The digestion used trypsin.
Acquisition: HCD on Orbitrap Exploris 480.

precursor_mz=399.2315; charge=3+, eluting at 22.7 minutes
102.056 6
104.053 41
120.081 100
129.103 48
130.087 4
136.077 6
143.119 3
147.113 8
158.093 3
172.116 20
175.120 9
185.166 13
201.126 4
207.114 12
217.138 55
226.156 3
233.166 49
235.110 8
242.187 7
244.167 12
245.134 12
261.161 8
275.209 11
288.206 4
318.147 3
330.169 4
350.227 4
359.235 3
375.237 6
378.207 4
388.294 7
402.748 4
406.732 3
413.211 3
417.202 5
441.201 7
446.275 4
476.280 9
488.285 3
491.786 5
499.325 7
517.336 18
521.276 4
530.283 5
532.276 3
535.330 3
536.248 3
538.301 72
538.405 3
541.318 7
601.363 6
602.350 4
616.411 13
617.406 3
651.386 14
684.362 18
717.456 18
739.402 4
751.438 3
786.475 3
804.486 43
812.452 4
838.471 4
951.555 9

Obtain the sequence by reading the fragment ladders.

The precursor has m/z 399.2315 and charge 3+, which gives a neutral mass of 1194.673 Da.

y series read C-terminus first; origin at water plus a proton (19.018):
y1 147.113: +128.095 = K
y2 275.209: +128.096 = K
y3 388.294: +113.085 = L/I
y4 517.336: +129.042 = E
y5 616.411: +99.075 = V
y6 717.456: +101.045 = T
y7 804.486: +87.030 = S
y8 951.555: +147.069 = F
Step from the final y ion to the whole peptide (MH+): 244.12 = maybe F + P, or L/I + M; order not shown

Combined: {244.12}FSTVELKK. These steps give only the mass of each gap. Leu and Ile weigh the same, so both are written L.

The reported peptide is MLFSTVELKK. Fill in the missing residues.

- ML: calculated 244.125, observed 244.12
Total: 1194.668 Da calculated, 1194.673 Da from the precursor.

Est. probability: 99%
Ion assignments:
102.056	imm(E)
104.053	imm(M)
120.081	imm(F)
129.103	y(1)-H2O
130.087	y(1)-NH3
147.113	y(1)
201.126	TV internal
207.114	FS-CO internal
217.138	a(2)
233.166	LF-CO internal
235.110	FS internal
242.187	LK internal
245.134	b(2)
261.161	LF internal
275.209	y(2)
330.169	TVE internal
350.227	y(6)-H2O++
359.235	y(6)++
388.294	y(3)
402.748	y(7)++
417.202	STVE internal
476.280	y(8)++
499.325	y(4)-H2O
517.336	y(4)
616.411	y(5)
717.456	y(6)
786.475	y(7)-H2O
804.486	y(7)
951.555	y(8)